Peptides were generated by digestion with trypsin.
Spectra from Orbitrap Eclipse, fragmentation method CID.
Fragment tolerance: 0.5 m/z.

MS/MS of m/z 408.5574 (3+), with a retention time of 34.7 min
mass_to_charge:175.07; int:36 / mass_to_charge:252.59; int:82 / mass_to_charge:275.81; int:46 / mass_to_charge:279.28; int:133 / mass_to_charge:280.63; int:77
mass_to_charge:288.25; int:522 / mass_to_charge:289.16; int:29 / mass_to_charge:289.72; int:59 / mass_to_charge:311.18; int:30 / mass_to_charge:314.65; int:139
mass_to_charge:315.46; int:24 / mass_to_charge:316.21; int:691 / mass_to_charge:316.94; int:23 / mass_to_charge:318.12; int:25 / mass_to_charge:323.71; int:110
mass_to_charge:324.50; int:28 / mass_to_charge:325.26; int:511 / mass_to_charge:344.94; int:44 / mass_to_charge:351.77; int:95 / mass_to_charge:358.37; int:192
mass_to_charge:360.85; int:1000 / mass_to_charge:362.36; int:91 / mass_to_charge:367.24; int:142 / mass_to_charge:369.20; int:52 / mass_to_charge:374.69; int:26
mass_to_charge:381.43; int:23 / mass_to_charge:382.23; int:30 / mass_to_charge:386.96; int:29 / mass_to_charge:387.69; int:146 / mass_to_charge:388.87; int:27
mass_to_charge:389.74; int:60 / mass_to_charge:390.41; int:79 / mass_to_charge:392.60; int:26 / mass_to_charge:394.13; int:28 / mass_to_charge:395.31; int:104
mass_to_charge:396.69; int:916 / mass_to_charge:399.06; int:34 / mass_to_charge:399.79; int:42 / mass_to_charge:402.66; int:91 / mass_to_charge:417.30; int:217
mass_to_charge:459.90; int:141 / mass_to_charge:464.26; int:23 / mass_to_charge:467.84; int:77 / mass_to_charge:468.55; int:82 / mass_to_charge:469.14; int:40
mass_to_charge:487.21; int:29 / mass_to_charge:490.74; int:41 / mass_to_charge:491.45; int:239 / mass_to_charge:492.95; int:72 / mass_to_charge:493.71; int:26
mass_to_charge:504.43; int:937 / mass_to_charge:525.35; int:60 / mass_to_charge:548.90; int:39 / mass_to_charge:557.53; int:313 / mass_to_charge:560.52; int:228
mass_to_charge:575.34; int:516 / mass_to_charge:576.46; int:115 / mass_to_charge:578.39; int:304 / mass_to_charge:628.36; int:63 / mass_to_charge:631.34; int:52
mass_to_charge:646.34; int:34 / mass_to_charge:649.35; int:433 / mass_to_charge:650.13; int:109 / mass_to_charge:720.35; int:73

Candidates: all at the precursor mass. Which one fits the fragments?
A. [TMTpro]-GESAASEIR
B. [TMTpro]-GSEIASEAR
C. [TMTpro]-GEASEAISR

The answer is A, [TMTpro]-GESAASEIR. Compare the matched b and y ions: 14 for A, 5 for B and 7 for C.

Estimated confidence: 0.99
Annotated peaks: y4 2+ 252.59; y5-H2O 2+ 279.28; y2 288.25; b4-H2O 2+ 316.21; y6 2+ 323.71; b4 2+ 325.26; b5-H2O 2+ 351.77; y7-H2O 2+ 358.37; b5 2+ 360.85; b1 362.36; y7 2+ 367.24; b6-H2O 2+ 395.31; precursor-H2O 3+ 402.66; y3 417.30; b7-H2O 2+ 459.90; b2 491.45; y4 504.43; b8 2+ 525.35; y5 575.34; y5 13C 576.46; b3 578.39; y6 646.34; b4 649.35; b5 720.35